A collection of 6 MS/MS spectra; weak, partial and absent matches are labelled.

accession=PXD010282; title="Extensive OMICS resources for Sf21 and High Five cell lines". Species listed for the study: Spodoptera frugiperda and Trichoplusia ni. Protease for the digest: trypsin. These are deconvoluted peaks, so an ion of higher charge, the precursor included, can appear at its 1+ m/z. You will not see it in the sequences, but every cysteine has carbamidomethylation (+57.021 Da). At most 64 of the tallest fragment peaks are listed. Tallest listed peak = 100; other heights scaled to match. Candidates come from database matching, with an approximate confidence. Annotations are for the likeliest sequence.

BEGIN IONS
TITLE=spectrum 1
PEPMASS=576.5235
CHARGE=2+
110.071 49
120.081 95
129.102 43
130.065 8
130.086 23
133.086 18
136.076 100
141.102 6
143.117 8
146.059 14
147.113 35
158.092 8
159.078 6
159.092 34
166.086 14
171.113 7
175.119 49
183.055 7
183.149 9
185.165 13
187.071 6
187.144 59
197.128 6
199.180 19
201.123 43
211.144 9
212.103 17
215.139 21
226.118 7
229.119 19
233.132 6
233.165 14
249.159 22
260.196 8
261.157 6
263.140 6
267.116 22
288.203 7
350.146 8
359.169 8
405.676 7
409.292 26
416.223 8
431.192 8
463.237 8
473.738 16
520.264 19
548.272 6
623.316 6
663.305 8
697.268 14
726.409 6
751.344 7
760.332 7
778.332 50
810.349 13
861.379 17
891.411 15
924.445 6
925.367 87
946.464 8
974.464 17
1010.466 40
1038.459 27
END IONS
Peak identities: none made
Proposed sequence: no confident match

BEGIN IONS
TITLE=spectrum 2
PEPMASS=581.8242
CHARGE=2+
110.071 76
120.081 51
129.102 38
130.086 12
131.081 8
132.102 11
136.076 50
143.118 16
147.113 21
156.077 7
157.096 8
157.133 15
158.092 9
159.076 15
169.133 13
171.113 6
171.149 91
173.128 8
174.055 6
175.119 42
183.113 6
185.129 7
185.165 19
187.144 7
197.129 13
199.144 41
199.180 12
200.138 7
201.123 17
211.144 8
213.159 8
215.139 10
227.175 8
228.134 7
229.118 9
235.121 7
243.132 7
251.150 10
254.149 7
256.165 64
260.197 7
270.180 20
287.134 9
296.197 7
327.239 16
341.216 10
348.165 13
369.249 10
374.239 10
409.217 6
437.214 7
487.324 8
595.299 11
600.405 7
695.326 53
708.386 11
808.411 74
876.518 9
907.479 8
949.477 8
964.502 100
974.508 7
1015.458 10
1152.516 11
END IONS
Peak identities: none made
Proposed sequence: unknown

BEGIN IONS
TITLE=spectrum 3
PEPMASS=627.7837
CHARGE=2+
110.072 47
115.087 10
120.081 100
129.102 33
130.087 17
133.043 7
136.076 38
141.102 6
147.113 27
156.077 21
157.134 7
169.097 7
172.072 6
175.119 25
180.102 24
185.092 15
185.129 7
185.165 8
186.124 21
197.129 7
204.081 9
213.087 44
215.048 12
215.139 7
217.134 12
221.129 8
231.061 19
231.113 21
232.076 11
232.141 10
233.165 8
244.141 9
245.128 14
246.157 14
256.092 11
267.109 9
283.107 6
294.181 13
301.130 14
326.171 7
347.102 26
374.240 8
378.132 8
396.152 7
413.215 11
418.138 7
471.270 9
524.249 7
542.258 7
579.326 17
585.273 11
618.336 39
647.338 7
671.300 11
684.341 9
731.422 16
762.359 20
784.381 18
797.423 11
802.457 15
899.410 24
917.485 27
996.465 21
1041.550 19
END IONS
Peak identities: 110.072 H immonium, 120.081 F immonium, 129.102 y1-H2O, 130.087 y1-NH3, 147.113 y1, 231.113 a2, 326.171 int PDL, 396.152 int EEH, 413.215 y3, 524.249 y4-H2O, 542.258 y4, 671.300 y5, 784.381 y6, 899.410 y7, 996.465 y8
Proposed sequence: [-17.0265]-QFPDLEEHEK - 95%
Chemical formula: C56H79N13O20; Matched intensity: 34%; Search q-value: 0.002

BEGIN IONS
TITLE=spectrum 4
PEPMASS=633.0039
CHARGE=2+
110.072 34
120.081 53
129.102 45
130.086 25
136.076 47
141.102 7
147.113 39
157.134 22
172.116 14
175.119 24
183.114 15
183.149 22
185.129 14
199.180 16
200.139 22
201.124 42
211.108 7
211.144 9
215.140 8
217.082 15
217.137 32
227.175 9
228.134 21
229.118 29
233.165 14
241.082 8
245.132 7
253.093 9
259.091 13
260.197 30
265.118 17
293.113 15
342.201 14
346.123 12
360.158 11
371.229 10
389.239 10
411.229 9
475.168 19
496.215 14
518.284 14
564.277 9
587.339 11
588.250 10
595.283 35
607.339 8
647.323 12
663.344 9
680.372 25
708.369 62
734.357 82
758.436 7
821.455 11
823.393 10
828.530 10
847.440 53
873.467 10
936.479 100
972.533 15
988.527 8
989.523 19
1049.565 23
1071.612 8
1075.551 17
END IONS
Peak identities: none made
Proposed sequence: no reliable match

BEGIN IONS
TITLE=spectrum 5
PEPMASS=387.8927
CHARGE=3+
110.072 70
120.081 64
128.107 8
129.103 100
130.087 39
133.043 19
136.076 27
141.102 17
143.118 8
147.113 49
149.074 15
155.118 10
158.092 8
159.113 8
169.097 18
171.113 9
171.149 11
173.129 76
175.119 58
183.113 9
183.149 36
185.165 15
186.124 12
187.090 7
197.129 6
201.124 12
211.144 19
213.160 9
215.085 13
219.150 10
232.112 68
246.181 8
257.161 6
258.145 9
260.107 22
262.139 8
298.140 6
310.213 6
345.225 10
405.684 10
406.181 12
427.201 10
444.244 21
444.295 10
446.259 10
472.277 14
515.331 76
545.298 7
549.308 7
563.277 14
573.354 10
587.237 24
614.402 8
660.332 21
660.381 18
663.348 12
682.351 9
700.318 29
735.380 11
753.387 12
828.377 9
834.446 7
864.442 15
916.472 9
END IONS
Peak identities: none made
Proposed sequence: no peptide assigned

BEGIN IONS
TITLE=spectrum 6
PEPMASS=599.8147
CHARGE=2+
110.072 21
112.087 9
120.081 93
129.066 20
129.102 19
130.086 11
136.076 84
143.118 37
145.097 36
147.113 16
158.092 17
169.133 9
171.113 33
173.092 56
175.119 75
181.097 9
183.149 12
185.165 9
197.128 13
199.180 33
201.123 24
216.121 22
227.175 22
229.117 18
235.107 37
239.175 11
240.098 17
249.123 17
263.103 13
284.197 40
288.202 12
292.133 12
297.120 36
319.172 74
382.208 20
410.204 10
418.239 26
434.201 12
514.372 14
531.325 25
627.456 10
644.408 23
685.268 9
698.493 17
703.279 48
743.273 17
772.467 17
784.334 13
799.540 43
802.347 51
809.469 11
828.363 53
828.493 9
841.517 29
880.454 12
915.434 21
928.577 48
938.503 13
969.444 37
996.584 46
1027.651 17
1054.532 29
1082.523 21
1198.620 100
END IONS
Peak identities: none made
Proposed sequence: none found